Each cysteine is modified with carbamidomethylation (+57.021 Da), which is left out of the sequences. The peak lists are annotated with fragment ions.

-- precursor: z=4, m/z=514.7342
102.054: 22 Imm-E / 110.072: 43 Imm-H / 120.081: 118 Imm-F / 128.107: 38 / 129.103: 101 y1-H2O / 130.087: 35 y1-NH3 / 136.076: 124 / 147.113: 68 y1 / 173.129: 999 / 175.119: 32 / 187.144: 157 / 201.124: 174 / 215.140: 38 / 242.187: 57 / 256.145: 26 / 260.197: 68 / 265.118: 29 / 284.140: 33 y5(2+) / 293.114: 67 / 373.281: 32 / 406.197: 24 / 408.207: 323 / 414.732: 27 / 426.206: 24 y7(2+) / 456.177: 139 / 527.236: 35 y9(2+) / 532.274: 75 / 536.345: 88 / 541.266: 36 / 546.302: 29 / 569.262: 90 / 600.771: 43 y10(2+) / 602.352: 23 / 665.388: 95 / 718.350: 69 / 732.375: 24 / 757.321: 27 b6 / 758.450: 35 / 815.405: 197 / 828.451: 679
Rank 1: TEHLM(+15.99)EVFSDFHESGFK - very likely, 90%
Calculated monoisotopic mass: 2054.9044 Da
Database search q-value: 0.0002
From protein: R3H domain and coiled-coil containing 1 (R3HCC1, A0A8V0ZIZ7)
Observed mass: 2054.908 Da
Stretches of unproven order: T1-E6, S9-D10, F11-H12, E13-F16

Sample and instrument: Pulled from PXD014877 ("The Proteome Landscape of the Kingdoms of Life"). Sample details: organism: Gallus gallus; fraction: high-pH fraction 7. The digesting enzyme was trypsin. The mass spectrometer used was Q Exactive, with HCD as the fragmentation method.